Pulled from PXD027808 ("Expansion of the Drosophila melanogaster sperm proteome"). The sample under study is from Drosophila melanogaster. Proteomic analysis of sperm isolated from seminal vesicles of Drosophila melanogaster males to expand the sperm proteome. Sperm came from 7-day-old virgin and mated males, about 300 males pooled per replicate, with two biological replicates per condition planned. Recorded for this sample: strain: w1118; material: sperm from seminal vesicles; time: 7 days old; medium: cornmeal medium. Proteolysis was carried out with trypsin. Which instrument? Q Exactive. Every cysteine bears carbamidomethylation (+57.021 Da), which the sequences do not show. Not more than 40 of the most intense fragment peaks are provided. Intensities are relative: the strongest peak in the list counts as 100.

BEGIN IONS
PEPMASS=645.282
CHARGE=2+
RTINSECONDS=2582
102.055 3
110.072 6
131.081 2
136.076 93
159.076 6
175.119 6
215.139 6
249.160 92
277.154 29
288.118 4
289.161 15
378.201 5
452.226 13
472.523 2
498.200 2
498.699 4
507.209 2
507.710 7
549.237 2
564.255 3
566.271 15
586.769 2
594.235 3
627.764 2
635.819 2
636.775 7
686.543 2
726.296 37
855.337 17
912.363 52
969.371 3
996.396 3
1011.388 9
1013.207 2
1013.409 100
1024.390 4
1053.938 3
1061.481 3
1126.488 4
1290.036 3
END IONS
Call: YLTGECNYGGR, 0.99
Modified residues: only the fixed ones
Monoisotopic mass: 1288.5506 Da
Matched intensity: 91%
Backbone bonds with an ion: 9 of 10
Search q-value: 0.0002
Measured neutral mass: 1288.549 Da
Annotation: y_1 at 175.119, y_3 at 289.161, y_4 at 452.226, y_5 at 566.271, y_6 at 726.296, y_7 at 855.337, y_8 at 912.363, y_9 at 1013.409, y_9++ at 507.209, y_10 at 1126.488, b_2 at 277.154, b_3 at 378.201, b_5 at 564.255, y_5-NH3 at 549.237, y_9-NH3 at 996.396, y_9-H2O++ at 498.200, y_9-NH3++ at 498.699, a_2 at 249.160, prec-NH3++ at 636.775, int TG-CO at 131.081, int TG at 159.076, int LT at 215.139, int TGE at 288.118, Imm-E at 102.055, Imm-Y at 136.076